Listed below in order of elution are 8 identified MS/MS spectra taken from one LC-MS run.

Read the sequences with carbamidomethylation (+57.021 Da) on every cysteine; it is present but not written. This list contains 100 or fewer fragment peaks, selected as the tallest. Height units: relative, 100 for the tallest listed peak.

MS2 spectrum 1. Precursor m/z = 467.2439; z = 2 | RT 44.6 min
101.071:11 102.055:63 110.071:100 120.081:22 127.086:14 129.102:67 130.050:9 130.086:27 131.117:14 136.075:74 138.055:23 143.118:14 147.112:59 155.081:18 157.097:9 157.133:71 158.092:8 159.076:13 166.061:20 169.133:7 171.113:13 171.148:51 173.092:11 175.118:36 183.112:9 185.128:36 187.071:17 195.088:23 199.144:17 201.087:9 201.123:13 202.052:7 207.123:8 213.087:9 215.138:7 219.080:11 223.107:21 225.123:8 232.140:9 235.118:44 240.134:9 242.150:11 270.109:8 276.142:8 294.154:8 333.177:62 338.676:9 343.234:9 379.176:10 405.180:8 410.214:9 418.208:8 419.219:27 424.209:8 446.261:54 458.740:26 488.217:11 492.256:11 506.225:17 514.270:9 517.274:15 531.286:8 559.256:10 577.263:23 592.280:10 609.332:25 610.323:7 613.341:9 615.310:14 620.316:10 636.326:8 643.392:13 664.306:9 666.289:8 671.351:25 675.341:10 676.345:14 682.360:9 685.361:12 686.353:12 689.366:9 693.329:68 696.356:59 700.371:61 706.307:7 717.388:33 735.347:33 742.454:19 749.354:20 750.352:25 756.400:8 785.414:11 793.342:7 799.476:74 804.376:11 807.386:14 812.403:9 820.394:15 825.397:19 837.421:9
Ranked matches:
1. LAEQIM(+15.99)GR (90%)
PTMs: oxidation on M6
Identified fragments:
a2+ 157.133
imm. E 102.055
b2+ 185.128
y1+ 175.118
y6+ 749.354
y7+ 820.394
y6-CH4SO+ 685.361
y4+ 492.256
imm. Q 101.071
y5+ 620.316
y3+ 379.176
y2+ 232.140
y7-CH4SO+ 756.400
y1-NH3+ 158.092
Likely also present: M(+15.99)KETAESYLGEK (3+, m/z 467.89): y1+ 147.112, y3+ 333.177, b3+ 405.180, y4+ 446.261, b4+ 506.225, b5+ 577.263, y6+ 696.356, b6+ 706.307, b7+ 793.342, y7+ 825.397

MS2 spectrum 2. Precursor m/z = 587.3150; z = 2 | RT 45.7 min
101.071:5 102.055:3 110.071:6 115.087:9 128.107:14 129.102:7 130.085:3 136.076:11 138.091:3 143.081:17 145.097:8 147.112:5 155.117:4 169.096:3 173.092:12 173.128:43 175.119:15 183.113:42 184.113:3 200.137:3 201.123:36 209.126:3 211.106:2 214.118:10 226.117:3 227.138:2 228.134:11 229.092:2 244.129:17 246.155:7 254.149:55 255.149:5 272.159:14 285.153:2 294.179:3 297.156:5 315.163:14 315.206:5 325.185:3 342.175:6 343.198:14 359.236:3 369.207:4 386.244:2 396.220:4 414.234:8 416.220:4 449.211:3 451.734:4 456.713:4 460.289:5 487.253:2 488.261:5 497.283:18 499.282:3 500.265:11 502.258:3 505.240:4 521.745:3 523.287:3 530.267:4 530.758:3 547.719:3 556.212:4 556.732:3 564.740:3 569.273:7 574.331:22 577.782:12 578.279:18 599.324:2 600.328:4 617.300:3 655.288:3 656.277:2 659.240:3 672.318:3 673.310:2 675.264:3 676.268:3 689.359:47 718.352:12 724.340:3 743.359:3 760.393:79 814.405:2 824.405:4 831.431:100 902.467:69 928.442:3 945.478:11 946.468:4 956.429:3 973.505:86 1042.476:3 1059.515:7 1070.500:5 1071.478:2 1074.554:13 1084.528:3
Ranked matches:
1. VTAAAADNTIAR (99%)
PTMs: none
Identified fragments:
y8+ 831.431
y10+ 973.505
y7+ 760.393
y9+ 902.467
b3-H2O+ 254.149
y6+ 689.359
a2+ 173.128
b2-H2O+ 183.113
b2+ 201.123
y5+ 574.331
internal TAA 244.129
internal AA 143.081
y1+ 175.119
b3+ 272.159
internal TAAA 315.163
b4+ 343.198
y11+ 1074.554
internal TA 173.092
internal AAA 214.118
internal AA-CO 115.087
b5+ 414.234
internal TA-CO 145.097
y2+ 246.155
y4+ 460.289
y8++ 416.220
b5-H2O+ 396.220
y9++ 451.734
b4-H2O+ 325.185
y3+ 359.236
internal TAA-H2O 226.117
y7-NH3+ 743.359
internal AAAA 285.153
y10++ 487.253
y8-NH3+ 814.405

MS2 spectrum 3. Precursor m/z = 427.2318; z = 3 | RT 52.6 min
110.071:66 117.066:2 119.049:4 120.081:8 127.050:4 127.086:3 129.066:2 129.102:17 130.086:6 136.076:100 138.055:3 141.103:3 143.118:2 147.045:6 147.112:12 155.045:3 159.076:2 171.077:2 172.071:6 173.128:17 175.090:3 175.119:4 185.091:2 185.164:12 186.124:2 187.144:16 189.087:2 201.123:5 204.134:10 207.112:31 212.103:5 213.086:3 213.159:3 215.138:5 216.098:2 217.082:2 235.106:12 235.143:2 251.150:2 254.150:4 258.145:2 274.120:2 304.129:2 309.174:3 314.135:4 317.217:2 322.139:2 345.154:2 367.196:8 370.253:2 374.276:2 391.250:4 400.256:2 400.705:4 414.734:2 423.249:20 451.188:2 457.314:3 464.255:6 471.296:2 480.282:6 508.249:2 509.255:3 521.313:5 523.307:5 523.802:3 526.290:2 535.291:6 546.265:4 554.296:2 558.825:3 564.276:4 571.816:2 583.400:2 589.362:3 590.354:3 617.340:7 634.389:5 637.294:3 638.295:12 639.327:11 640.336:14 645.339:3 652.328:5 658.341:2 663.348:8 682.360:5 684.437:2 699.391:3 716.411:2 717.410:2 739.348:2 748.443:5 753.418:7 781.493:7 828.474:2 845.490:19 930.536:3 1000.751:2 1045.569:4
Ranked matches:
1. HPDTLVHLYGK (99%)
PTMs: none
From protein: N5-carboxyaminoimidazole ribonucleotide synthase (purK, Q1MBZ7)
Identified fragments:
imm. Y 136.076
imm. H 110.071
y1-H2O+ 129.102
y1+ 147.112
y2+ 204.134
b6+ 663.348
y3+ 367.196
y5+ 617.340
y1-NH3+ 130.086
y4+ 480.282
internal PDT 314.135
b7++ 400.705
b5+ 564.276
y9+ 1045.569
b5-H2O+ 546.265
b6-H2O+ 645.339
y5++ 309.174
y6-NH3+ 699.391
y8+ 930.536
y6+ 716.411
y10++ 571.816
y2-H2O+ 186.124
internal PDTLV 526.290
b4+ 451.188

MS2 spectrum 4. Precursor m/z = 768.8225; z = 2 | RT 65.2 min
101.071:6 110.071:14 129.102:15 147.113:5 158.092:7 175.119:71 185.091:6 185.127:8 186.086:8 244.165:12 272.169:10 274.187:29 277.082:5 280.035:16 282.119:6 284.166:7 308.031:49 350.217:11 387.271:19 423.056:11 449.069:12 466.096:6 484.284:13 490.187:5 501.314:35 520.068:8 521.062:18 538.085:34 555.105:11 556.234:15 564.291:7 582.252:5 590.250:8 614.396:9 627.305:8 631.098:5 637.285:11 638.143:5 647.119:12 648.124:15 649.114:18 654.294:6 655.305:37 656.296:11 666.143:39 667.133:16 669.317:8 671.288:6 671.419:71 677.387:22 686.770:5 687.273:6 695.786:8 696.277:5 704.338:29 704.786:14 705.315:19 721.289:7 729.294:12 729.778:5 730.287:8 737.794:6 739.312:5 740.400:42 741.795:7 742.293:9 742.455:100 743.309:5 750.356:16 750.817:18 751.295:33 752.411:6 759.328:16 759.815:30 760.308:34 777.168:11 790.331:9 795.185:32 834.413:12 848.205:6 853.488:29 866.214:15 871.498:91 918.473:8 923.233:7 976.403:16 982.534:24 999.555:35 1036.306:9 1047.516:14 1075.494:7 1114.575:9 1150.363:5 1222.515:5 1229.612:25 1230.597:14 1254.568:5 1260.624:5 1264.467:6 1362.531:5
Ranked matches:
1. NAEM(+15.99)VWCQEEPK (90%)
PTMs: oxidation on M4
Identified fragments:
prec-NH3++ 760.308
prec-H2O++ 759.815
y7+ 976.403
y1-H2O+ 129.102
y2+ 244.165
b6-H2O+ 729.294
y6+ 790.331
b2+ 186.086
b6-NH3+ 730.287
a2+ 158.092
y8+ 1075.494
imm. Q 101.071
y1+ 147.113
y9+ 1222.515

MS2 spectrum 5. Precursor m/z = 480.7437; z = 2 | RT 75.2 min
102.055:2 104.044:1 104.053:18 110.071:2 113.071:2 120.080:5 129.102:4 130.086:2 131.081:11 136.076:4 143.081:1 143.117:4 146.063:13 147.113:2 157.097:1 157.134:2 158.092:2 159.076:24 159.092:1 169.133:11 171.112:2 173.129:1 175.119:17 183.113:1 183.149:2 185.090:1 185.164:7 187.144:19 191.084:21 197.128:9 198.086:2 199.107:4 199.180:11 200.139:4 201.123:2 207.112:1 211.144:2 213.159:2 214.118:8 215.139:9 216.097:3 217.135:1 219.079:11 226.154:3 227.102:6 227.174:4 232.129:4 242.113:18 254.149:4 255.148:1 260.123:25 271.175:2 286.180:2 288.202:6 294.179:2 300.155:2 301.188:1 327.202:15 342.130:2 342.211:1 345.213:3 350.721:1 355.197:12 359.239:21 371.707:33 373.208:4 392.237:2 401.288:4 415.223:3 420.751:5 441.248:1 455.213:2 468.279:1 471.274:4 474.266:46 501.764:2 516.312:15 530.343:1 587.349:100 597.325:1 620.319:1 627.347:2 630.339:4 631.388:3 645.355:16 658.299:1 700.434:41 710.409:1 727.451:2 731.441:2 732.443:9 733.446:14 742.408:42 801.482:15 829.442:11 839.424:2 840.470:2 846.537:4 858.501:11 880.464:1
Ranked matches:
1. MSPEDIIR (99%)
PTMs: none
Identified fragments:
y6+ 742.408
y6++ 371.707
a2+ 191.084
imm. M 104.053
y1+ 175.119
y5+ 645.355
y4+ 516.312
b2+ 219.079
y7+ 829.442
y2+ 288.202
y3+ 401.288
y7++ 415.223
internal PEDI 455.213
y1-NH3+ 158.092
imm. E 102.055
y2-NH3+ 271.175
internal PED 342.130
y5-H2O+ 627.347
Likely also present: TGTIIDAIR (2+, m/z 480.28): b2+ 159.076, b3+ 260.123, y3+ 359.239, b4+ 373.208, y4+ 474.266, y5+ 587.349, y6+ 700.434, y7+ 801.482, y8+ 858.501

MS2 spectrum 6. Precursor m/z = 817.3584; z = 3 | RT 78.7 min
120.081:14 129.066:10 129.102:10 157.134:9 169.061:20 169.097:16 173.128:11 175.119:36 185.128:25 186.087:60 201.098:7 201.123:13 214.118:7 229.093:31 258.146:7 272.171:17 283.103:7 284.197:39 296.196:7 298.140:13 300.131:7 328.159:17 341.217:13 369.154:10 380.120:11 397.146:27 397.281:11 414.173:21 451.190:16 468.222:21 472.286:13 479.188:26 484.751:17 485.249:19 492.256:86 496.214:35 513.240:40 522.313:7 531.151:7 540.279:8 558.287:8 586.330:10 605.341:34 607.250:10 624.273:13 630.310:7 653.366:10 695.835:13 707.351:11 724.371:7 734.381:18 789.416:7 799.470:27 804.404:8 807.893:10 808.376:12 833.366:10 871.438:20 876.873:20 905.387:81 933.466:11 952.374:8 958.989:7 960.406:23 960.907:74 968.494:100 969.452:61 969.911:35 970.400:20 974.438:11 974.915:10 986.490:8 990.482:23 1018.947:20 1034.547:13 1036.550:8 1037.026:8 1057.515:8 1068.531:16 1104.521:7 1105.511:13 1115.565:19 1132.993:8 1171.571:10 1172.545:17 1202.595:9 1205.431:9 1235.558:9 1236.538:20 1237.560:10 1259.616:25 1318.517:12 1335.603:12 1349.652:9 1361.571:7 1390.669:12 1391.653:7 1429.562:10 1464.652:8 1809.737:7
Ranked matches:
1. GQNNVQGSCDMGSFPHELPGYR (99%)
PTMs: only the fixed ones
Identified fragments:
y8+ 968.494
y4+ 492.256
y16++ 905.387
y17-NH3++ 960.907
b2+ 186.087
b5+ 513.240
y1+ 175.119
b5-NH3+ 496.214
y5+ 605.341
internal NN 229.093
b4-NH3+ 397.146
y11+ 1259.616
y17-H2O++ 960.406
b4+ 414.173
y7+ 871.438
b2-NH3+ 169.061
y18++ 1018.947
y15++ 876.873
y9+ 1115.565
a5+ 485.249
y6+ 734.381
internal NNV 328.159
y8++ 484.751
imm. F 120.081
b6-NH3+ 624.273
y12++ 695.835
y12+ 1390.669
y14++ 833.366
y10+ 1202.595
y9++ 558.287
y20++ 1132.993
b3+ 300.131
y11++ 630.310
b3-NH3+ 283.103
internal NN-CO 201.098
internal NV 214.118

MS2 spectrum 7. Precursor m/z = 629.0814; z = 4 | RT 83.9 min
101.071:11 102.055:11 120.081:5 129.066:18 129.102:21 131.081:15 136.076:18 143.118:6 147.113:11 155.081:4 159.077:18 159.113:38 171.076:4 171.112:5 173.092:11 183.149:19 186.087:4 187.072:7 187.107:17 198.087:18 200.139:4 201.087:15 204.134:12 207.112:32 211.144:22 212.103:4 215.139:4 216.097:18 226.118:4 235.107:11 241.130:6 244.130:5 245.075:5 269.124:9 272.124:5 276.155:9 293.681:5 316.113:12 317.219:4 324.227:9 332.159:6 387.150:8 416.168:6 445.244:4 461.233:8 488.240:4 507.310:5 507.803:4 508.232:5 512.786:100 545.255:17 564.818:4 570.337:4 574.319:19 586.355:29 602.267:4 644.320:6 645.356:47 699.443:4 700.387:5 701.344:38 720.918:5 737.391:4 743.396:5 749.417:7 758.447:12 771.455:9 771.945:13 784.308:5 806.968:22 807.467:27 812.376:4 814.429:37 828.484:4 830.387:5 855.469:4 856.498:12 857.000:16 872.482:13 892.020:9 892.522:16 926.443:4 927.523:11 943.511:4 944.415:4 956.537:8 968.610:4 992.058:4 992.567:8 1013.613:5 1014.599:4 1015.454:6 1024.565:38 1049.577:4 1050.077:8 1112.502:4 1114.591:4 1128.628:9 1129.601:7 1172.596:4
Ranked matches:
1. AGSAEDAEAVATALKDGKEIPTAIGK (99%)
PTMs: none
Identified fragments:
y3++ 159.113
y6+ 586.355
y16++ iso1 807.467
y16++ 806.968
y1-H2O+ 129.102
b2+ 129.066
b3-H2O+ 198.087
b3+ 216.097
y2-NH3+ 187.107
y18++ iso1 892.522
y17++ iso1 857.000
y17++ 856.498
y2+ 204.134
internal AED 316.113
a2+ 101.071
y1+ 147.113
imm. E 102.055
y15++ 771.455
b4-H2O+ 269.124
y18++ 892.020
y11+ 1128.628
y19++ 956.537
y21++ iso1 1050.077
internal AEDA 387.150
y20++ iso1 992.567
internal ATA 244.130
b9-H2O+ 784.308
y14++ 720.918
y10++ 507.310
y10+ 1013.613
internal AEA 272.124
y6++ 293.681
y3+ 317.219
y7+ 699.443
y8+ 828.484
y11++ 564.818
y20++ 992.058
internal ATA-H2O 226.118
y21++ 1049.577
Likely also present: AYPLLGVGPDEK (2+, m/z 629.84): b2+ 235.107, y2+ 276.155, b3+ 332.159, b4+ 445.244, y5+ 545.255, y6+ 644.320, y7+ 701.344, y8+ 814.429, y10+ 1024.565

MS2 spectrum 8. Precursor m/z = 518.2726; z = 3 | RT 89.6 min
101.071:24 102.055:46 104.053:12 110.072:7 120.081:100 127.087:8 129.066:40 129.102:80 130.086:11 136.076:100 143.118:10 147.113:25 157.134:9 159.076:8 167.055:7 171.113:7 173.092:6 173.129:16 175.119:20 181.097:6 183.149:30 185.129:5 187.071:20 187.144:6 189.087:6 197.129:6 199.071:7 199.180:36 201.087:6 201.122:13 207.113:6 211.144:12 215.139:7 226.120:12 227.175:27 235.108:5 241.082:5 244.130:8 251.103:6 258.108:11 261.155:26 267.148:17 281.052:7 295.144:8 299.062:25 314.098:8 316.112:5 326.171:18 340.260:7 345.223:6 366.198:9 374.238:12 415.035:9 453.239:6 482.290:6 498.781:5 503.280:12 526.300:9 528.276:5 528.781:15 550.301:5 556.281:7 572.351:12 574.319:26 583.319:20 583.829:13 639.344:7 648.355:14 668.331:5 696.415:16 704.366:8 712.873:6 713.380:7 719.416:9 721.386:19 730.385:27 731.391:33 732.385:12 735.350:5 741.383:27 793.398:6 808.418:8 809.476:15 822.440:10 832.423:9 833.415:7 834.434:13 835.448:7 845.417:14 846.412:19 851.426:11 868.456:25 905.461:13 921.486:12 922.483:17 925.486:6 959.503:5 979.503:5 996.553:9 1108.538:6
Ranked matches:
1. AGEEGLKFFAELNK (99%)
PTMs: none
Identified fragments:
imm. F 120.081
y1-H2O+ 129.102
imm. E 102.055
b2+ 129.066
y13++ 741.383
y5+ 574.319
y2+ 261.155
y7+ 868.456
y1+ 147.113
a2+ 101.071
y6+ 721.386
y11++ 648.355
y10++ 583.829
y13-H2O++ 732.385
y4+ 503.280
y3+ 374.238
y7-NH3+ 851.426
y1-NH3+ 130.086
b3+ 258.108
b8+ 832.423
y8+ 996.553
y2-NH3+ 244.130
y6-NH3+ 704.366
y11-H2O++ 639.344
y12++ iso1 713.380
y12++ 712.873
y8++ 498.781
internal GEE 316.112
b7-NH3+ 668.331

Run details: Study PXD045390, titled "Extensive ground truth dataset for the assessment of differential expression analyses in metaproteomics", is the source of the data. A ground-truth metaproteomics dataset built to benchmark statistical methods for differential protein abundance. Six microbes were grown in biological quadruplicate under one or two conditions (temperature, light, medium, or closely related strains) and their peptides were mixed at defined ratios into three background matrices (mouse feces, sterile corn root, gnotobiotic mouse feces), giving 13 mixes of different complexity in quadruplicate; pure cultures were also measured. The protease here was trypsin. Fragmentation by HCD; spectra measured on Orbitrap Exploris 480.